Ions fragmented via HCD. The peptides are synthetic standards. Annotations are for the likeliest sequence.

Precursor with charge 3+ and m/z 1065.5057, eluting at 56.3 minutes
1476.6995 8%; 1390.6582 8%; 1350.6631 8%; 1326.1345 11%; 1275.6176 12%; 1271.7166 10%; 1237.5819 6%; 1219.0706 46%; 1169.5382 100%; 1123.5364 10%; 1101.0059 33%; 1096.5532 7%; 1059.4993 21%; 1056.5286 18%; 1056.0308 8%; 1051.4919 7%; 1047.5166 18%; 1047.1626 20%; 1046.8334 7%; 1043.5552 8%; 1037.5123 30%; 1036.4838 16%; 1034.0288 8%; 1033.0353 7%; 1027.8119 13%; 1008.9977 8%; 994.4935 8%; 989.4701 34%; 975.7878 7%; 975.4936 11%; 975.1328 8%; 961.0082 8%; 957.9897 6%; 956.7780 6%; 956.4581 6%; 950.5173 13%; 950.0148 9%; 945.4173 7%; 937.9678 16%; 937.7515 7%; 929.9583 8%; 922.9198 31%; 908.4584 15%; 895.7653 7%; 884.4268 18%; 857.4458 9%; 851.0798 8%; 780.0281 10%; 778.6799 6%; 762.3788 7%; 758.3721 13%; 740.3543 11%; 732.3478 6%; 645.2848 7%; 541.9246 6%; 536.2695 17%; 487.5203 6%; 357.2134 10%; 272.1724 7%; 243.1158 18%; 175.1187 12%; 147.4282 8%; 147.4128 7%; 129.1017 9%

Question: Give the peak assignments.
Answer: 175.1187 [y1 +R], 272.1724 [y2 +P], 357.2134 [y5(2+) +RVW], 536.2695 [y8(2+) +QDD], 922.9198 [y15(2+)], 1036.4838 [y17(2+) +NL], 1101.0059 [y18(2+) +E], 1169.5382 [y19(2+) +H], 1219.0706 [y20(2+) +V], 1275.6176 [y21(2+) +L], 1326.1345 [y22(2+) +T], 1390.6582 [y23(2+) +E], 989.4701 [y24(3+) +W], 1027.8119 [y25(3+) +D], 645.2848 [b5], 758.3721 [b6 +L], 857.4458 [b7 +V], 994.4935 [b8 +H], 1123.5364 [b9 +E], 1237.5819 [b10 +N], 1350.6631 [b11 +L], 740.3543 [b6-18], 1059.4993 [parent-18(3+)]

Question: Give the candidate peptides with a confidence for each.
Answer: LDWETLVHENLPGLMEMDQDDRVWPR - 0.99